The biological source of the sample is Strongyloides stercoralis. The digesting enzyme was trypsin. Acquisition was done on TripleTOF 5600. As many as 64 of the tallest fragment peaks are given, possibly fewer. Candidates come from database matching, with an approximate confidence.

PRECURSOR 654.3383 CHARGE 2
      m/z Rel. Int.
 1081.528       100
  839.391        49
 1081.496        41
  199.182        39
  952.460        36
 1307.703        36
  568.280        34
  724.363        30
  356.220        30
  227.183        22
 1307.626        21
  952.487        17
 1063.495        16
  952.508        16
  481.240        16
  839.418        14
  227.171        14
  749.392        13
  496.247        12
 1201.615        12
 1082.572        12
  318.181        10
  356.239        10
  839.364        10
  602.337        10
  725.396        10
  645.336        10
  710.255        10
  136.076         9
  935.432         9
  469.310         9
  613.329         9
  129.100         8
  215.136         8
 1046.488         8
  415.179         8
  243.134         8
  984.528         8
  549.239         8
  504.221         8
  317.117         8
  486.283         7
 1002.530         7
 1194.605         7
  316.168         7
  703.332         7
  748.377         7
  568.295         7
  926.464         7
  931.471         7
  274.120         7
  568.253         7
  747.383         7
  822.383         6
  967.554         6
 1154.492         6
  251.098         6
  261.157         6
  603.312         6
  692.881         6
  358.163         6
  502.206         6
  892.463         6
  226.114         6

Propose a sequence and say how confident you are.
IIEIDGVSYGNK [0.90]

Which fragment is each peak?
imm Y = 136.08 | a2 = 199.18 | b2 = 227.17 | IE internal = 243.13 | y2 = 261.16 | y3 = 318.18 | b3 = 356.22 | EID internal = 358.16 | b4 = 469.31 | y4 = 481.24 | y5 = 568.28 | precursor-H2O++ = 645.34 | y7 = 724.36 | y8-NH3 = 822.38 | y8 = 839.39 | y9-NH3 = 935.43 | y9 = 952.49 | y10-H2O = 1063.50 | y10 = 1081.53 | y11 = 1194.61

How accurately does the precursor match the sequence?
The deviation from the calculated m/z of 654.3457 is -11.3 ppm.